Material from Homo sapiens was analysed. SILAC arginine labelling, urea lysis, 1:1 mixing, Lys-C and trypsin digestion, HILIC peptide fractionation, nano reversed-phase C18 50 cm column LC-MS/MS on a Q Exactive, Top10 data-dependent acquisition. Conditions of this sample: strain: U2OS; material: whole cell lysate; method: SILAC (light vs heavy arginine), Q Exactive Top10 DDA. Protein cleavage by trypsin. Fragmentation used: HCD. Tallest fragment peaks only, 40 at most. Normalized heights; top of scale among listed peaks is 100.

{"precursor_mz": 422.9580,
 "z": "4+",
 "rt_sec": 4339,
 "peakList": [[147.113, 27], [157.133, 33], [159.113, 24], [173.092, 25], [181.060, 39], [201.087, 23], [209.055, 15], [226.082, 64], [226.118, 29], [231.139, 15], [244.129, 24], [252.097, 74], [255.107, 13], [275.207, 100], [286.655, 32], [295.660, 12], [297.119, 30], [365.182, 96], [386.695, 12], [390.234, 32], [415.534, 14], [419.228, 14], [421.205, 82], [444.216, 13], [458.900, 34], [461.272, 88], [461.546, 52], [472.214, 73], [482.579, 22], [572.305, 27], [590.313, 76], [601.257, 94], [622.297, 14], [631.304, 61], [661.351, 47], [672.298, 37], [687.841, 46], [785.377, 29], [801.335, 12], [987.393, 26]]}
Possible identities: {"ENALDRAEQ[Deamidated]AEADKK": "50%", "ENAIDRAEQ[Deamidated]AEADKK": "50%"}
These differ only by I and L, which have the same mass.
Observed mass: 1687.803 Da
Fragment ions for the leading candidate: 147.113 y1 | 173.092 int. AE-CO | 201.087 int. AE | 226.082 b2-H2O | 231.139 y4^2+ | 244.129 int. DK | 275.207 y2 | 286.655 y5-H2O^2+ | 295.660 y5^2+ | 297.119 b3-H2O | 386.695 y7-H2O^2+ | 390.234 y3 | 421.205 y11^3+ | 458.900 y12^3+ | 461.272 y4 | 472.214 int. DRAE | 482.579 y13^3+ | 572.305 y5-H2O | 590.313 y5 | 622.297 y11-H2O^2+ | 631.304 y11^2+ | 661.351 y6 | 687.841 y12^2+